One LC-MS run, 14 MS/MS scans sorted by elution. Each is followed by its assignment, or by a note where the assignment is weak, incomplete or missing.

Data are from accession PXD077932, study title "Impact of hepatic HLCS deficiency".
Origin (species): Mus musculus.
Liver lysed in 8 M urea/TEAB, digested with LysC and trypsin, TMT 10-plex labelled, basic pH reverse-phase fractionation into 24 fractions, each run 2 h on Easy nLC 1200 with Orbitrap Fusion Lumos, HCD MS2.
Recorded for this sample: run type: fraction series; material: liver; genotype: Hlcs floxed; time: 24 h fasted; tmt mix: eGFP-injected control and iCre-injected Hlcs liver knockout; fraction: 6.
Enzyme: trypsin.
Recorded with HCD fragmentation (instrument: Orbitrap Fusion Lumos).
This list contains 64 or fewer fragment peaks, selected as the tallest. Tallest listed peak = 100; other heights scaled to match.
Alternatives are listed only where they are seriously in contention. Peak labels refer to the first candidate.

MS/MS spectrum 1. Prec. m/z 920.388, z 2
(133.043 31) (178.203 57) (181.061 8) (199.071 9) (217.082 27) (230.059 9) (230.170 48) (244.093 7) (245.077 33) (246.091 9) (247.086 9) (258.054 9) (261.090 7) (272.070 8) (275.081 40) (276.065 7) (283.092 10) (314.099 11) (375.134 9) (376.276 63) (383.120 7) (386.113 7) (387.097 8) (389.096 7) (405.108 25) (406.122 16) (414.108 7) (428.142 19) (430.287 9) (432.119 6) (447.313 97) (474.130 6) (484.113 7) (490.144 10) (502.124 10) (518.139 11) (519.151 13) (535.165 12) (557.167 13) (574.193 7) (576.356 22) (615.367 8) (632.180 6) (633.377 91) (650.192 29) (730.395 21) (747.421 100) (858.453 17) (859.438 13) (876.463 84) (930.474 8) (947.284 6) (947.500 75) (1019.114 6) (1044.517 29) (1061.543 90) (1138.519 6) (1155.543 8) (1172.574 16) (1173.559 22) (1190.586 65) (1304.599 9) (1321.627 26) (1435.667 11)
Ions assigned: 376.276 = y1, 447.313 = y2, 576.356 = y3, 633.377 = y4, 747.421 = y5, 876.463 = y6, 947.500 = y7, 1061.543 = y8, 1190.586 = y9, 1321.627 = y10, 1435.667 = y11, 245.077 = b2, 405.108 = b3, 519.151 = b4, 650.192 = b5, 430.287 = y2-NH3, 615.367 = y4-H2O, 730.395 = y5-NH3, 858.453 = y6-H2O, 859.438 = y6-NH3, 930.474 = y7-NH3, 1044.517 = y8-NH3, 1172.574 = y9-H2O, 1173.559 = y9-NH3, 1304.599 = y10-NH3, 387.097 = b3-H2O, 502.124 = b4-NH3, 632.180 = b5-H2O, 947.284 = b8-NH3, 217.082 = a2, 244.093 = internal-EN, 246.091 = internal-NM, 247.086 = internal-C[+57.0215]N-CO, 261.090 = internal-ME, 275.081 = internal-C[+57.0215]N, 375.134 = internal-NME, 406.122 = internal-C[+57.0215]NM, 535.165 = internal-EC[+57.0215]NM, 133.043 = imm(C(cam)), 230.170 = intact tag
Candidates, best first:
  DEC[+57.0215]NMENAENGEAK[+229.1629]	secure

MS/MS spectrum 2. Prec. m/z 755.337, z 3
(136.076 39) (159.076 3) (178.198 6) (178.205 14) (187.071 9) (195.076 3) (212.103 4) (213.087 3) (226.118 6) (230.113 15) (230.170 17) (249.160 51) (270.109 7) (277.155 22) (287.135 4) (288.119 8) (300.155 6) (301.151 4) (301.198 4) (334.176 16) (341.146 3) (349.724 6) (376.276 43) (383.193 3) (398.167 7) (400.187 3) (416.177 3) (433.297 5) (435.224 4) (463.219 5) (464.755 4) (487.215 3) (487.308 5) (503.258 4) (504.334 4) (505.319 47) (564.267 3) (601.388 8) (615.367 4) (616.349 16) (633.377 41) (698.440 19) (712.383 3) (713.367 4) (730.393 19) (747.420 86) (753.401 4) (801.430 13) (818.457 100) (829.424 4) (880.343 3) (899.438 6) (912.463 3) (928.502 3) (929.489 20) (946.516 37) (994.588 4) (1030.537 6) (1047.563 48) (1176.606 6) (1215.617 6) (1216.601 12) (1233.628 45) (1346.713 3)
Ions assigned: 503.258 = y4, 753.401 = y6, 187.071 = b2, 880.343 = b8, 159.076 = a2, 136.076 = imm(Y)
Candidates, best first:
  ADSYDRGDLENQM[+15.9949]HIAEQR	uncertain

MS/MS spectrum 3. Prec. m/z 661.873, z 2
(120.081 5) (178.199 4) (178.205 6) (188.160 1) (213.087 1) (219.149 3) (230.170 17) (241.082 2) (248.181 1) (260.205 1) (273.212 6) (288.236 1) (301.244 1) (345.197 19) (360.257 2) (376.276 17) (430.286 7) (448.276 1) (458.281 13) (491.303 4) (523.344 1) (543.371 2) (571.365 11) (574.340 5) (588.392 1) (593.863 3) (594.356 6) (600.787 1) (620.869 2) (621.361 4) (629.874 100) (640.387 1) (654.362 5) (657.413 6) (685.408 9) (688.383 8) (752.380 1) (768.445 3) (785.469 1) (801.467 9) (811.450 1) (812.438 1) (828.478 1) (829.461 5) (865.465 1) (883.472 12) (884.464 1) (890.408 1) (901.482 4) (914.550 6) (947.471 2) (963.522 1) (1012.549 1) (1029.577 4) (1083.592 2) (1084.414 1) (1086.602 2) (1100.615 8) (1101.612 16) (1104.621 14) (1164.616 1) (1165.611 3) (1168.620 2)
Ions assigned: 376.276 = y1, 491.303 = y2, 752.380 = y4, 865.465 = y5, 345.197 = b1, 458.281 = b2, 571.365 = b3, 685.408 = b4, 947.471 = b6, 574.340 = y3-CH4SO, 688.383 = y4-CH4SO, 801.467 = y5-CH4SO, 914.550 = y6-CH4SO, 768.445 = b5-CH4SO, 883.472 = b6-CH4SO, 430.286 = a2, 543.371 = a3, 657.413 = a4, 629.874 = parent-CH4SO++, 230.170 = intact tag
Candidates, best first:
  [+229.1629]-DILNM[+15.9949]DK[+229.1629]	secure

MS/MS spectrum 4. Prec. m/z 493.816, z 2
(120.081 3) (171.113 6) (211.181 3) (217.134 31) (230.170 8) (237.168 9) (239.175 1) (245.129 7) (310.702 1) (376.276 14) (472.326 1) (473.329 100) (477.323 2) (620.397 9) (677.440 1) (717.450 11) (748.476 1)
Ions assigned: 376.276 = y1, 473.329 = y2, 620.397 = y3, 717.450 = y4, 171.113 = b2, 217.134 = internal-PF-CO, 245.129 = internal-PF, 120.081 = imm(F), 230.170 = intact tag
Candidates, best first:
  IGVPFPK[+229.1629]	secure

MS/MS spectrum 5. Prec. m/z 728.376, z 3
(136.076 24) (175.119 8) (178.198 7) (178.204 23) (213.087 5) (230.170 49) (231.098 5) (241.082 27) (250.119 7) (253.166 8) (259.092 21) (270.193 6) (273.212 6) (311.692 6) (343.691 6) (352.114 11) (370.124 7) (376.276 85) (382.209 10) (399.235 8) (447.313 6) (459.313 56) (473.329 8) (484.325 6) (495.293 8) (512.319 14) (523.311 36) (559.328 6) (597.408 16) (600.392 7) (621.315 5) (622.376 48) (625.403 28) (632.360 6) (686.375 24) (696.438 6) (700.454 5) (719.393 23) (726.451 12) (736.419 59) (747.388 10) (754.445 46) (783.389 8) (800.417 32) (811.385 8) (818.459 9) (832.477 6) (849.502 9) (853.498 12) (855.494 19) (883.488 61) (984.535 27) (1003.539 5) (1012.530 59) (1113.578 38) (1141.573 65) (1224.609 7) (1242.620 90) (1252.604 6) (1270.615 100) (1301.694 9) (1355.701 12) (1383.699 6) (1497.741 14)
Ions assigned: 376.276 = y1, 523.311 = y2, 686.375 = y3, 343.691 = y3++, 800.417 = y4, 270.193 = b2, 399.235 = b3, 512.319 = b4, 625.403 = b5, 754.445 = b6, 883.488 = b7, 1012.530 = b8, 1141.573 = b9, 1270.615 = b10, 1383.699 = b11, 1497.741 = b12, 459.313 = y2-CH4SO, 622.376 = y3-CH4SO, 311.692 = y3-CH4SO++, 736.419 = y4-CH4SO, 783.389 = y4-NH3, 849.502 = y5-CH4SO, 253.166 = b2-NH3, 382.209 = b3-NH3, 495.293 = b4-NH3, 1252.604 = b10-H2O, 484.325 = a4, 597.408 = a5, 726.451 = a6, 855.494 = a7, 984.535 = a8, 1113.578 = a9, 1242.620 = a10, 1355.701 = a11, 231.098 = internal-EE-CO, 241.082 = internal-EE-H2O, 259.092 = internal-EE, 136.076 = imm(Y), 230.170 = intact tag
Candidates, best first:
  IREIIEEEEEINYM[+15.9949]K[+229.1629]	secure

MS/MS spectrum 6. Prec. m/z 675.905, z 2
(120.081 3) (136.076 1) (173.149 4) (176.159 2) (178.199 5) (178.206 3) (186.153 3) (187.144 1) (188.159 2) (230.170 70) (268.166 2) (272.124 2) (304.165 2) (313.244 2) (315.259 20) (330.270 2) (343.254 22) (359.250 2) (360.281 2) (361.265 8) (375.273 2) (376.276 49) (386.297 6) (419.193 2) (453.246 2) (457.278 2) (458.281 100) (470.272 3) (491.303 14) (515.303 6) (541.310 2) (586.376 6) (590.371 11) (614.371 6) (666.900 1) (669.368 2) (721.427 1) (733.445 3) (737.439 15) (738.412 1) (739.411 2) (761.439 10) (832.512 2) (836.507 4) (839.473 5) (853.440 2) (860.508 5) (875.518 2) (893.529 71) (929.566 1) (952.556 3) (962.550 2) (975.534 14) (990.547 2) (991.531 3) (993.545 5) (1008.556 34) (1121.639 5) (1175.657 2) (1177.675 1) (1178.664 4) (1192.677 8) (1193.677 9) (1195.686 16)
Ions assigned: 376.276 = y1, 491.303 = y2, 590.371 = y3, 737.439 = y4, 836.507 = y5, 893.529 = y6, 1008.556 = y7, 343.254 = b1, 458.281 = b2, 515.303 = b3, 614.371 = b4, 761.439 = b5, 860.508 = b6, 975.534 = b7, 359.250 = y1-NH3, 875.518 = y6-H2O, 990.547 = y7-H2O, 991.531 = y7-NH3, 315.259 = a1, 586.376 = a4, 733.445 = a5, 832.512 = a6, 666.900 = parent-H2O++, 272.124 = internal-N[+0.9840]GV, 304.165 = internal-GVF, 419.193 = internal-N[+0.9840]GVF, 120.081 = imm(F), 230.170 = intact tag
Candidates, best first:
  [+229.1629]-IN[+0.9840]GVFVDK[+229.1629]	secure

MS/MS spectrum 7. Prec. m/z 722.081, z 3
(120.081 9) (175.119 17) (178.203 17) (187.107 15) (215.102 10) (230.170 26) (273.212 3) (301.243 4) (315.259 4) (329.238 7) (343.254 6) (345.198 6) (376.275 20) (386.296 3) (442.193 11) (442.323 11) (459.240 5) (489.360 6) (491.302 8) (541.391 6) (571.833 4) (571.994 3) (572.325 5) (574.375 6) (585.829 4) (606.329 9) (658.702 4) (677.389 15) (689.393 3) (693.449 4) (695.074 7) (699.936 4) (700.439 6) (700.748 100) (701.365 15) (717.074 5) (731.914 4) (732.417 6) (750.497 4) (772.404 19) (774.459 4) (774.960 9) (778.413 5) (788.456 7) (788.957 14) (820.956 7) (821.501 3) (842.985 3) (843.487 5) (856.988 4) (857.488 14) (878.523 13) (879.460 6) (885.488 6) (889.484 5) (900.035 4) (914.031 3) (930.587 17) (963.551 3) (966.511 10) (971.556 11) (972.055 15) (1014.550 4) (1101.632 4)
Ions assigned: 175.119 = y1, 750.497 = y6, 345.198 = b1, 459.240 = b2, 572.325 = b3, 701.365 = b4, 772.404 = b5, 885.488 = b6, 930.587 = y8-CH4SO, 857.488 = a6, 230.170 = intact tag
Candidates, best first:
  [+229.1629]-DNLEALQRPM[+15.9949]LLHLVR selected as M+1	probable

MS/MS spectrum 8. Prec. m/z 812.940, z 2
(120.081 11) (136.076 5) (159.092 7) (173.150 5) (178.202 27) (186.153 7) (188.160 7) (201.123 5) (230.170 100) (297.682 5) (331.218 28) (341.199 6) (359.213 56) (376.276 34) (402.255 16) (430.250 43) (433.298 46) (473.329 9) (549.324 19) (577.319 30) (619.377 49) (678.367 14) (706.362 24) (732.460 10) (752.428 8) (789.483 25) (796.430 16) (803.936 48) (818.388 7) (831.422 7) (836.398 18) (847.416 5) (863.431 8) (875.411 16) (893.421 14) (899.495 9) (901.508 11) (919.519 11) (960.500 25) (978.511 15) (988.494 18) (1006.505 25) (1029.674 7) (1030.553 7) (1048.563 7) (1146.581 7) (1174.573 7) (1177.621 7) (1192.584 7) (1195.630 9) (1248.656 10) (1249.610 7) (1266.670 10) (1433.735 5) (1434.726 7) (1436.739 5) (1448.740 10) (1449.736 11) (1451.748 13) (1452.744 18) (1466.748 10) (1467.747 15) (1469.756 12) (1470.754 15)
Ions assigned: none made
Candidates, best first: no reliable match

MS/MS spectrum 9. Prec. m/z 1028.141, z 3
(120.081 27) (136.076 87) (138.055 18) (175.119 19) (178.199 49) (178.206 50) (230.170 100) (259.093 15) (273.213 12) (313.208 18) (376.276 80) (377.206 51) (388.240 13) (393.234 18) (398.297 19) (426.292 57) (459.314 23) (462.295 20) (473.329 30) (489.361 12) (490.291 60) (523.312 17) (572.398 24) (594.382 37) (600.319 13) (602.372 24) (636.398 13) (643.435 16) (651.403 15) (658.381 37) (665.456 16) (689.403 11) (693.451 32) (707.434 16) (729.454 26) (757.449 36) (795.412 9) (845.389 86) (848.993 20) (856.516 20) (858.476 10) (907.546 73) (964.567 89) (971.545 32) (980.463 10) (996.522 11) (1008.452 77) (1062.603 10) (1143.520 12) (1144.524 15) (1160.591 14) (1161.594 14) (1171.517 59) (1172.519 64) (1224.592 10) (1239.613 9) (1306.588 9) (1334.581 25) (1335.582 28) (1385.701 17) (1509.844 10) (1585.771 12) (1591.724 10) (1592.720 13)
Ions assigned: 376.276 = y1, 523.312 = y2, 636.398 = y3, 707.434 = y4, 1224.592 = y9, 393.234 = b1, 845.389 = b5, 1008.452 = b6, 1171.517 = b7, 1334.581 = b8, 459.314 = y2-CH4SO, 572.398 = y3-CH4SO, 643.435 = y4-CH4SO, 1160.591 = y9-CH4SO, 980.463 = a6, 1143.520 = a7, 1306.588 = a8, 120.081 = imm(F), 136.076 = imm(Y), 230.170 = intact tag, 1144.524 = a7 13C, 1161.594 = y9-CH4SO 13C, 1172.519 = b7 13C, 1335.582 = b8 13C
Candidates, best first:
  [+229.1629]-YYSSDYYYVGGFYGGC[+57.0215]NEALM[+15.9949]K[+229.1629] selected as M+1	secure

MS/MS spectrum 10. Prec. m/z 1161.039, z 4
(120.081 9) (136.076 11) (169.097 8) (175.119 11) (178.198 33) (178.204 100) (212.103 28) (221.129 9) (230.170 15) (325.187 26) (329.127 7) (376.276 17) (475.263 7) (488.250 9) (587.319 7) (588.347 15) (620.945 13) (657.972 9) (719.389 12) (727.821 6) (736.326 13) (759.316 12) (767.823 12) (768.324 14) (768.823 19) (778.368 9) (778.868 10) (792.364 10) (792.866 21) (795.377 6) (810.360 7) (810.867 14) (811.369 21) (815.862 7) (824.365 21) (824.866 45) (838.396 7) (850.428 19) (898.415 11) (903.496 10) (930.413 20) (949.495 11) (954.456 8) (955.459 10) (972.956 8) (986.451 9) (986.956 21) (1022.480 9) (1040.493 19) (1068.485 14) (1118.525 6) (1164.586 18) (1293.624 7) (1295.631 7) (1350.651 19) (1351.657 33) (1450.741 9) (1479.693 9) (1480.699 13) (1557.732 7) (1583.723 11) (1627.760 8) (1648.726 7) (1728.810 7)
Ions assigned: 175.119 = y1, 475.263 = y4, 588.347 = y5, 719.389 = y6, 850.428 = y7, 949.495 = y8, 1164.586 = y10, 1293.624 = y11, 1350.651 = y12, 1479.693 = y13, 767.823 = b13++, 824.365 = b14++, 986.451 = b17++, 657.972 = b17+++, 795.377 = b6-CH4SO, 1583.723 = b14-CH4SO, 325.187 = internal-IPN, 329.127 = internal-PAC[+57.0215], 488.250 = internal-PNIY, 587.319 = internal-PNIYV, 120.081 = imm(F), 136.076 = imm(Y), 230.170 = intact tag, 768.324 = b13++ 13C, 768.823 = b13++ 13C2, 824.866 = b14++ 13C, 986.956 = b17++ 13C, 1351.657 = y12 13C, 1480.699 = y13 13C
Candidates, best first:
  [+229.1629]-M[+15.9949]AC[+57.0215]GGHGYSHSSGIPNIYVTFTPAC[+57.0215]TFEGENTVMMLQTAR selected as M+3	favoured
  [+229.1629]-M[+15.9949]AC[+57.0215]GGHGYSHSSGIPN[+0.9840]IYVTFTPAC[+57.0215]TFEGENTVMMLQTAR selected as M+2	outside chance
A deamidated peptide is hard to tell from a heavier isotope of the unmodified one.

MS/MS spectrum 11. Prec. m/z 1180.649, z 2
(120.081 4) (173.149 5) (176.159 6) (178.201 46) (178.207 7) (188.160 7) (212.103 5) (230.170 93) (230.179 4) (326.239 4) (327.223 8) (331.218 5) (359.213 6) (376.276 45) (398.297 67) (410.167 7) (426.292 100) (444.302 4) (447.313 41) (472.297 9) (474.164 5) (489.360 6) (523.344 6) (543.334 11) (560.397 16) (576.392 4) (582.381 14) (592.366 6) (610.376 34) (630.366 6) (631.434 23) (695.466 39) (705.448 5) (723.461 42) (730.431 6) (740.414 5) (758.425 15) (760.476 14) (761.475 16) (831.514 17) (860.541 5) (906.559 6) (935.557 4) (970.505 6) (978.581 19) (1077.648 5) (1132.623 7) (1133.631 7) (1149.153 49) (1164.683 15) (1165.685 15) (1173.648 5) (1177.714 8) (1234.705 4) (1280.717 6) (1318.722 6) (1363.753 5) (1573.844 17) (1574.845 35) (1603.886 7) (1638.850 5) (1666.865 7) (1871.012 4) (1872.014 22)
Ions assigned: 376.276 = y1, 447.313 = y2, 560.397 = y3, 631.434 = y4, 760.476 = y5, 831.514 = y6, 978.581 = y7, 1077.648 = y8, 1164.683 = y9, 327.223 = b1, 426.292 = b2, 523.344 = b3, 610.376 = b4, 723.461 = b5, 1573.844 = y13-CH4SO, 1871.012 = y16-CH4SO, 592.366 = b4-H2O, 705.448 = b5-H2O, 1132.623 = b9-CH4SO, 1318.722 = b11-CH4SO, 398.297 = a2, 582.381 = a4, 695.466 = a5, 212.103 = internal-PN, 474.164 = internal-PNM[+15.9949]D, 120.081 = imm(F), 230.170 = intact tag, 1133.631 = b9-CH4SO 13C, 1165.685 = y9 13C
Candidates, best first:
  [+229.1629]-PVPSLPNM[+15.9949]DSVFAEAIAK[+229.1629]	secure

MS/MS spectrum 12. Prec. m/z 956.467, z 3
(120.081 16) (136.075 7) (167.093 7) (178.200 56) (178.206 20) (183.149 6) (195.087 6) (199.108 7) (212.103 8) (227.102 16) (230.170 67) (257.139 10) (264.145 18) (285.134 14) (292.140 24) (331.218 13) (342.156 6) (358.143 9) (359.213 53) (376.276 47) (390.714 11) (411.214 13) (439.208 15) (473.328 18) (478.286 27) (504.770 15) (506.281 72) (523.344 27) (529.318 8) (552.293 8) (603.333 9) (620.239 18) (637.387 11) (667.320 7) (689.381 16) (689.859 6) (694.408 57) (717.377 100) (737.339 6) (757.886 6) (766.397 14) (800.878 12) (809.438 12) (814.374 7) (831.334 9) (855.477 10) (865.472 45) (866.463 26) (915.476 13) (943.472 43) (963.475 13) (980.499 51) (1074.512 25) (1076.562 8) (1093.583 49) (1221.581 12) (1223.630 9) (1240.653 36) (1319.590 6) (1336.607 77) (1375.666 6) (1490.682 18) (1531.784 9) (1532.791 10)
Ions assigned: 376.276 = y1, 523.344 = y2, 637.387 = y3, 694.408 = y4, 809.438 = y5, 866.463 = y6, 980.499 = y7, 1093.583 = y8, 1240.653 = y9, 1531.784 = y12, 766.397 = y12++, 359.213 = b1, 506.281 = b2, 603.333 = b3, 717.377 = b4, 943.472 = b6, 1074.512 = b7, 1221.581 = b8, 1336.607 = b9, 1490.682 = b11, 814.374 = b12++, 963.475 = y7-NH3, 1076.562 = y8-NH3, 1223.630 = y9-NH3, 757.886 = y12-NH3++, 1319.590 = b9-NH3, 331.218 = a1, 478.286 = a2, 689.381 = a4, 915.476 = a6, 167.093 = internal-GH-CO, 195.087 = internal-GH, 199.108 = internal-PE-CO, 212.103 = internal-PN, 227.102 = internal-PE, 257.139 = internal-HF-CO, 285.134 = internal-HF, 292.140 = internal-PGH, 342.156 = internal-GHF, 358.143 = internal-PEM, 439.208 = internal-PGHF, 552.293 = internal-PGHFL, 620.239 = internal-PEMFD, 120.081 = imm(F), 230.170 = intact tag, 1532.791 = y12 13C
Candidates, best first:
  [+229.1629]-EFPNPEMFDPGHFLNGN[+0.9840]GNFK[+229.1629]	probable

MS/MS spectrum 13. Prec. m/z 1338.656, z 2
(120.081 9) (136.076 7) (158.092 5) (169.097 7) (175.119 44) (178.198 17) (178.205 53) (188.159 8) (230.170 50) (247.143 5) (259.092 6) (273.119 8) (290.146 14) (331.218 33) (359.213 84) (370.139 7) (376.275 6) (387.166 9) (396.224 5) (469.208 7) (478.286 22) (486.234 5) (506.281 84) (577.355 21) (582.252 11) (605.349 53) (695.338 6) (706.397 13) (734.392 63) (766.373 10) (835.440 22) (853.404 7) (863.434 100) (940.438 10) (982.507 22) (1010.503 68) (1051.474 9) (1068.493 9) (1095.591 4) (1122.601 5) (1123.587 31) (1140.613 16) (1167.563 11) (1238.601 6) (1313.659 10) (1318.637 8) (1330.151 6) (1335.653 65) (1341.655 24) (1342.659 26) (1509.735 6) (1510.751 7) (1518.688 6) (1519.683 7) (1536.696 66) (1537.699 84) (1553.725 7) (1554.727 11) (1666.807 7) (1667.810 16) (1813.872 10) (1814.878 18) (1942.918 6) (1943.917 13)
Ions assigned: 175.119 = y1, 290.146 = y2, 582.252 = y4, 695.338 = y5, 766.373 = y6, 853.404 = y7, 940.438 = y8, 1068.493 = y9, 1167.563 = y10, 1238.601 = y11, 1335.653 = y12, 1553.725 = y13, 1666.807 = y14, 1813.872 = y15, 1942.918 = y16, 359.213 = b1, 506.281 = b2, 605.349 = b3, 734.392 = b4, 863.434 = b5, 1010.503 = b6, 1123.587 = b7, 1341.655 = b8, 1509.735 = b10, 158.092 = y1-NH3, 273.119 = y2-NH3, 1051.474 = y9-NH3, 1318.637 = y12-NH3, 1536.696 = y13-NH3, 331.218 = a1, 478.286 = a2, 577.355 = a3, 706.397 = a4, 835.440 = a5, 982.507 = a6, 1095.591 = a7, 1313.659 = a8, 1330.151 = parent-NH3++, 169.097 = internal-PA, 247.143 = internal-FV, 259.092 = internal-EE, 387.166 = internal-W[+31.9898]PA, 396.224 = internal-PAVQ, 486.234 = internal-W[+31.9898]PAV, 120.081 = imm(F), 136.076 = imm(Y), 230.170 = intact tag, 1342.659 = b8 13C, 1510.751 = b10 13C, 1537.699 = y13-NH3 13C, 1554.727 = y13 13C, 1814.878 = y15 13C
Candidates, best first:
  [+229.1629]-EFVEEFIW[+31.9898]PAVQSSALYEDR	probable

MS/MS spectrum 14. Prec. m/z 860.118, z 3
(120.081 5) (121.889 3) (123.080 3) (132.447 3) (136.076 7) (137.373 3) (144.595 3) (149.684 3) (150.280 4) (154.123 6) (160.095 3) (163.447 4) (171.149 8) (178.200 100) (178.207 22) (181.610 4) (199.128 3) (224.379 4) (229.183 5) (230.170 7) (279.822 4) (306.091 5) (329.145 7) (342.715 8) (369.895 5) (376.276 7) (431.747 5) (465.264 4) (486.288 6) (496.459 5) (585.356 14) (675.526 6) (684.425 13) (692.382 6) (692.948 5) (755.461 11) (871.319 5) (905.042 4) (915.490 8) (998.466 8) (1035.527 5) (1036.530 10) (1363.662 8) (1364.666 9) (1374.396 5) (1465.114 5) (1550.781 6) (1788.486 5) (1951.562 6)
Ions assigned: 1035.527 = y8, 1363.662 = y11, 486.288 = b3, 585.356 = b4, 684.425 = b5, 755.461 = b6, 915.490 = b7, 120.081 = imm(F), 230.170 = intact tag, 1036.530 = y8 13C, 1364.666 = y11 13C
Candidates, best first:
  [+229.1629]-GAQVVAC[+57.0215]LSVNDVFVIEEWGR selected as M+1	probable